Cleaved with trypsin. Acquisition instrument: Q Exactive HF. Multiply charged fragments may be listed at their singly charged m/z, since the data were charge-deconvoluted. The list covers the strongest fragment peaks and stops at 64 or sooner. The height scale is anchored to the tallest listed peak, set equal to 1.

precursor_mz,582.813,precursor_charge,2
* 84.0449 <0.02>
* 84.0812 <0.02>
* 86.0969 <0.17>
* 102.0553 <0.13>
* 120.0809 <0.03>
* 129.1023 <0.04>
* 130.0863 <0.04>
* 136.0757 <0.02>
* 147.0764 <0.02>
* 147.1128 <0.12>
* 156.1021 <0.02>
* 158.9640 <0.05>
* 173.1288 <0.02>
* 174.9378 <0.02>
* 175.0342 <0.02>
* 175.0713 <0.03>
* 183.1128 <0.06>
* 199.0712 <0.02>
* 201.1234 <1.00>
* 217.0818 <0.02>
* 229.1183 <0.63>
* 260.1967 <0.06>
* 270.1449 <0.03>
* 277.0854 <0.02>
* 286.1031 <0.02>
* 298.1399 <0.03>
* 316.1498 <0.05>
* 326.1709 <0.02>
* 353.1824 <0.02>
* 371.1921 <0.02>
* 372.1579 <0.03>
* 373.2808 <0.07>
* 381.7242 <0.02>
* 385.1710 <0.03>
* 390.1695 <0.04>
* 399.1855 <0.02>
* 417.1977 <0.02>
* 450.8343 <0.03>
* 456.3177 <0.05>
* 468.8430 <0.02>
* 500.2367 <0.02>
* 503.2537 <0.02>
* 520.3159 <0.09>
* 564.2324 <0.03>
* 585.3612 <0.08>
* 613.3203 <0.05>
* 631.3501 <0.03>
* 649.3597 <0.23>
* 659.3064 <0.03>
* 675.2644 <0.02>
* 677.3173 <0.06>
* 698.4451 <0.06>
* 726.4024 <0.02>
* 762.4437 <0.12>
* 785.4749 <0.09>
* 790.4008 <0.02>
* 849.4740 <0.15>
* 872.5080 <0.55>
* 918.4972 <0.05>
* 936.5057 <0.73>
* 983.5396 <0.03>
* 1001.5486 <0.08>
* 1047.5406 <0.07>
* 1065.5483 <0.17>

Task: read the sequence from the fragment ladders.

The precursor sits at m/z 582.813 with charge 2+, so the neutral mass is 1163.611 Da.

y series, C-terminal end first, starting from the mass of water plus a proton (19.018):
y1 147.1128: +128.0950 = K
y2 260.1967: +113.0839 = L/I
y3 373.2808: +113.0841 = L/I
y4 520.3159: +147.0351 = M(+15.99)
y5 649.3597: +129.0438 = E
y6 762.4437: +113.0840 = L/I
y7 849.4740: +87.0303 = S
y8 936.5057: +87.0317 = S
y9 1065.5483: +129.0426 = E
Step from the last y ion to MH+: 99.07 = V

b ladder (N-terminus first), start = proton (1.007):
b2 229.1183: +228.1110 = tentatively D + L/I, or E + V, or M + P, order unknown
b3 316.1498: +87.0315 = S

Spectrum assigned to VESSIEM(ox)LLK (calc. 1163.611 Da). The masses do not tell L from I, so that choice is not read from the ladders.

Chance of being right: 0.99
Assignments: 84.0449 (immonium E-H2O) | 84.0812 (immonium K-NH3) | 86.0969 (immonium L/I) | 102.0553 (immonium E) | 129.1023 (y1-H2O) | 130.0863 (y1-NH3) | 147.0764 (internal SS-CO) | 147.1128 (y1) | 175.0713 (internal SS) | 199.0712 (internal ES-H2O) | 201.1234 (a2) | 217.0818 (internal ES) | 229.1183 (b2) | 260.1967 (y2) | 277.0854 (internal EM(ox)) | 298.1399 (b3-H2O) | 316.1498 (b3) | 372.1579 (internal IEM(ox)-H2O) | 373.2808 (y3) | 381.7242 (y6^2+) | 385.1710 (b4-H2O) | 390.1695 (internal IEM(ox)) | 417.1977 (internal ESSI) | 456.3177 (y4-CH4SO) | 503.2537 (internal IEM(ox)L) | 520.3159 (y4) | 585.3612 (y5-CH4SO) | 631.3501 (y5-H2O) | 649.3597 (y5) | 698.4451 (y6-CH4SO) | 762.4437 (y6) | 785.4749 (y7-CH4SO) | 849.4740 (y7) | 872.5080 (y8-CH4SO) | 918.4972 (y8-H2O) | 936.5057 (y8) | 1001.5486 (y9-CH4SO) | 1047.5406 (y9-H2O) | 1065.5483 (y9)